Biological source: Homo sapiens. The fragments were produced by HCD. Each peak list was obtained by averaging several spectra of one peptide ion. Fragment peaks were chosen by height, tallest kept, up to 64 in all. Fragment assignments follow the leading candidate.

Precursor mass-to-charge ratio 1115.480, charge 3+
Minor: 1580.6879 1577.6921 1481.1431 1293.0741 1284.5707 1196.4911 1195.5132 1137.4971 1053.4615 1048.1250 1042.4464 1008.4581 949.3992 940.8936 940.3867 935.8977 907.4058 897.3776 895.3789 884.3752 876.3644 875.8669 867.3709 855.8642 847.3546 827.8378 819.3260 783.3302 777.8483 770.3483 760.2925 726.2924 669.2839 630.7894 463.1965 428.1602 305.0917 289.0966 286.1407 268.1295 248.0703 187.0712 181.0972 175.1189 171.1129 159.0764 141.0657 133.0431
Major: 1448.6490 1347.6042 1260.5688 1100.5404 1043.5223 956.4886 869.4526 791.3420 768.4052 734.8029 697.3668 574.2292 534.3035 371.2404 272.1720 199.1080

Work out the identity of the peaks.
133.0431 (imm(C(cam))); 159.0764 (a2+); 171.1129 (PT-CO internal); 175.1189 (y1+); 181.0972 (PT-H2O internal); 187.0712 (b2+); 199.1080 (PT internal); 248.0703 (SC(+57.02) internal); 268.1295 (PTS-H2O internal); 272.1720 (y2+); 286.1407 (PTS internal); 289.0966 (C(+57.02)Q internal); 305.0917 (SC(+57.02)G internal); 371.2404 (y3+); 534.3035 (y4+); 574.2292 (PTSC(+57.02)Q internal); 630.7894 (y11++); 697.3668 (y5+); 760.2925 (b7+); 768.4052 (y6+); 819.3260 (b15-NH3++); 827.8378 (b15++); 869.4526 (y7+); 875.8669 (b16-NH3++); 876.3644 (b16-NH3++ isotope); 884.3752 (b16++); 940.3867 (b17-NH3++); 940.8936 (b17-NH3++ isotope); 956.4886 (y8+); 1043.5223 (y9+); 1053.4615 (y28+++); 1100.5404 (y10+); 1260.5688 (y11+); 1284.5707 (y23-NH3++); 1293.0741 (y23++); 1347.6042 (y12+); 1448.6490 (y13+); 1577.6921 (y14+)

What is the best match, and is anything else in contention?
GEPTSC(+57.02)QPVHC(+57.02)ETGNLETSC(+57.02)GSSTAYYVPR
Confidence in the match: 99%
Other contenders: none